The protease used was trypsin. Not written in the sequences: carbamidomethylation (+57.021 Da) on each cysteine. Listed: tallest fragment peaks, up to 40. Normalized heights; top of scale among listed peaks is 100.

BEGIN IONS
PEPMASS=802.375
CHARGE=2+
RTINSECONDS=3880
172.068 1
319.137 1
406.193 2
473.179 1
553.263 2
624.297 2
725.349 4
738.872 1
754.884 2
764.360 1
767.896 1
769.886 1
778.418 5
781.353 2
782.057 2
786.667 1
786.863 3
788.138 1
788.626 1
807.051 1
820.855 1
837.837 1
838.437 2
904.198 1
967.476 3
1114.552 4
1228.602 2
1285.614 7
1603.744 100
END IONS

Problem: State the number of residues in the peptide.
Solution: 15 residues in total.

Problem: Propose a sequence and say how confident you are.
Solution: GNFGNFEITAFGSDK
Confidence in the match: almost certain

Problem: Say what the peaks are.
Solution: y4 (406.19); y5 (553.26); y6 (624.30); y7 (725.35); y8 (838.44); y9 (967.48); y10 (1114.55); y11 (1228.60); y12 (1285.61); b3 (319.14); b5-17 (473.18); parent (1603.74)

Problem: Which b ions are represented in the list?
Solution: b3.

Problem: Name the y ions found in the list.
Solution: y4, y5, y6, y7, y8, y9, y10, y11 and y12.

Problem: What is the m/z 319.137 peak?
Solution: Ion: b3. m/z: 319.137. Corresponds to the first 3 residues (GNF), charge 1+.

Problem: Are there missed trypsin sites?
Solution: No missed sites.